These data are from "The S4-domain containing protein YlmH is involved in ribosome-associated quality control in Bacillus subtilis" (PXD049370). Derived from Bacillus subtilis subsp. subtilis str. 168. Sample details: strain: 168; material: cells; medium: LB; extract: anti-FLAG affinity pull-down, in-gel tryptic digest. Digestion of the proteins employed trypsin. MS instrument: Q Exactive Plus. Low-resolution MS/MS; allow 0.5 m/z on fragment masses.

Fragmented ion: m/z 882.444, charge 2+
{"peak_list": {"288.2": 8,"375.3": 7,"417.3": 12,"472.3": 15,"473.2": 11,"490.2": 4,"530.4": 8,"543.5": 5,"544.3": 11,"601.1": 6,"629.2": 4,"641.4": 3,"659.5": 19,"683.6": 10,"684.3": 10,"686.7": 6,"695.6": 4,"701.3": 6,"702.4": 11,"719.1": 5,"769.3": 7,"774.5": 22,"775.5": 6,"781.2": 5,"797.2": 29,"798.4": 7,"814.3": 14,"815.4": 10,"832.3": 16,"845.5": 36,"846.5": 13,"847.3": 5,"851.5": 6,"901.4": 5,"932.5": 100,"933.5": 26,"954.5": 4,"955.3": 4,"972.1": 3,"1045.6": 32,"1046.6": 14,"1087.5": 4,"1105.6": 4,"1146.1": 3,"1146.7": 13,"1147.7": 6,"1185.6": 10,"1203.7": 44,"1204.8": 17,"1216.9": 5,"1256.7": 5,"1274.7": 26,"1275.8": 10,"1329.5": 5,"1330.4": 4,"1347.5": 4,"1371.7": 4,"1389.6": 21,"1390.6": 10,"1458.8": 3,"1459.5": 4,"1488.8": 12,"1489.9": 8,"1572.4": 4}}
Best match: QFVDAGTLSADELELR - firm, 99%
Theoretical neutral mass: 1762.8737 Da
Bonds covered: 13 of 15
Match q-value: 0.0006
Source protein: Uncharacterized protein YabN (yabN, P37556)
Observed mass: 1762.873 Da
Peak annotations: y2 at 288.2; b3 at 375.3; y3 at 417.3; b4-H2O at 472.3; b4 at 490.2; y4 at 530.4; b5-NH3 at 544.3; y5-H2O at 641.4; y5 at 659.5; y13(2+) at 695.6; b7-H2O at 701.3; b7-NH3 at 702.4; y6 at 774.5; y6 13C at 775.5; y7 at 845.5; y7 13C at 846.5; b9-H2O at 901.4; y8 at 932.5; y8 13C at 933.5; y9 at 1045.6; y9 13C at 1046.6; b11-H2O at 1087.5; b11 at 1105.6; y10 at 1146.7; y10 13C at 1147.7; y11-H2O at 1185.6; y11 at 1203.7; y11 13C at 1204.8; y12-H2O at 1256.7; y12 at 1274.7; y12 13C at 1275.8; y13-H2O at 1371.7; y13 at 1389.6; y13 13C at 1390.6; b14-H2O at 1458.8; y14 at 1488.8; y14 13C at 1489.9